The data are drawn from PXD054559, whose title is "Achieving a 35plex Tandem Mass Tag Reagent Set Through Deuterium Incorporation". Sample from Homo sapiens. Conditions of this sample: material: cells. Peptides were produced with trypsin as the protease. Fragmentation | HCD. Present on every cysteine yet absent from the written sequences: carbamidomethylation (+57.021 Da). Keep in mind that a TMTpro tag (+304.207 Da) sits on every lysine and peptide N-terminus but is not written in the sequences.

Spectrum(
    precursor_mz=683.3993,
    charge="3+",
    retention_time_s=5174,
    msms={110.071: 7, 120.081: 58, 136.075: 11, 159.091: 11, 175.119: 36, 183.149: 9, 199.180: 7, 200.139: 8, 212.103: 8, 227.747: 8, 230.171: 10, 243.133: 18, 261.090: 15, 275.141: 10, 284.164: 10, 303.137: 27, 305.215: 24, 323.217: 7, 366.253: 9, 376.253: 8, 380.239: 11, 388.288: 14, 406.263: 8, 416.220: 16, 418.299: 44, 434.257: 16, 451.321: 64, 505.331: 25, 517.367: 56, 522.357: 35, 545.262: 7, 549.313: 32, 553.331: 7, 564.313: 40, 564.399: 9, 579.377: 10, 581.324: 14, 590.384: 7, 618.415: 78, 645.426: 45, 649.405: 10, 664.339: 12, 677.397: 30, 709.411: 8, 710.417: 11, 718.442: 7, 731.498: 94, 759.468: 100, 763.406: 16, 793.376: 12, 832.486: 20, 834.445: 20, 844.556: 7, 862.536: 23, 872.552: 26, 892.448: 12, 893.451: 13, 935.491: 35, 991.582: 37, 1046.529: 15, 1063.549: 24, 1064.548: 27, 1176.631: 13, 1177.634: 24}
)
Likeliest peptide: LVQNIIQTAVDQFVR [99%]
Mods: only the fixed ones
Formula: C86[13C]7H155N23[15N]2O26
Calculated mass: 2047.1751 Da
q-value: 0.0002
Precursor neutral mass: 2047.176 Da
Residues whose order the peaks leave open: Q12-V14
Interpreted peaks: [(120.081, "F immonium"), (175.119, "y1"), (305.215, "whole tag"), (418.299, "b1"), (517.367, "b2"), (549.313, "y4"), (645.426, "b3"), (664.339, "y5"), (677.397, "parent-H2O+++"), (759.468, "b4"), (763.406, "y6"), (834.445, "y7"), (844.556, "a5"), (872.552, "b5"), (935.491, "y8"), (1046.529, "y9-NH3"), (1063.549, "y9"), (1064.548, "y9 isotope"), (1176.631, "y10")]